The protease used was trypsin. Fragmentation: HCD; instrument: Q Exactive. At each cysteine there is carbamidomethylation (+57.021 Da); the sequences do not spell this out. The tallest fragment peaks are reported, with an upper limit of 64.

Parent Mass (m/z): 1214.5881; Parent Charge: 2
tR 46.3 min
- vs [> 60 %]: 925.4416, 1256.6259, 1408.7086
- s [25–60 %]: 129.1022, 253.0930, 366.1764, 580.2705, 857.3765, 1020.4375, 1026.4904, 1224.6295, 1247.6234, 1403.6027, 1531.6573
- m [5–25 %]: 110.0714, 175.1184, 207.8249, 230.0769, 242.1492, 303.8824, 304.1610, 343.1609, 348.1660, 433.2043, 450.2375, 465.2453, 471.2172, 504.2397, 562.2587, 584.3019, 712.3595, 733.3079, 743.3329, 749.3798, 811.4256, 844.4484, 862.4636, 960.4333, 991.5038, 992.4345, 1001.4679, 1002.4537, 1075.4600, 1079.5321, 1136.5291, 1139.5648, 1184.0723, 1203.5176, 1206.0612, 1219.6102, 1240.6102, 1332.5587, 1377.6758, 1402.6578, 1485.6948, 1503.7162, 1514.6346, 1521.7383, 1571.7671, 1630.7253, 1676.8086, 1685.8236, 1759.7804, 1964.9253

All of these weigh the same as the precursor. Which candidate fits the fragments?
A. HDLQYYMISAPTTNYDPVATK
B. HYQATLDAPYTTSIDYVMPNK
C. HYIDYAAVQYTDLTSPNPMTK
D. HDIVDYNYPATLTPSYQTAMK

HDIVDYNYPATLTPSYQTAMK (D). The b and y ion matches total 2 for A, 0 for B, 0 for C and 17 for D.

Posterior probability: 90%
Ions assigned: 110.07 is Imm-H, 129.10 is y_1-18, 253.09 is b_2, 348.17 is b_3-18, 366.18 is b_3, 433.20 is int(YPAT), 450.24 is y_4, 465.25 is b_4, 562.26 is b_5-18, 580.27 is b_5, 743.33 is b_6, 857.38 is b_7, 925.44 is y_8, 1020.44 is b_8, 1026.49 is y_9, 1079.53 is y_19-18(2+), 1139.56 is y_10, 1206.06 is precursor-17(2+), 1240.61 is y_11, 1402.66 is b_12, 1408.71 is y_13, 1485.69 is b_13-18, 1503.72 is b_13, 1571.77 is y_14, 1685.82 is y_15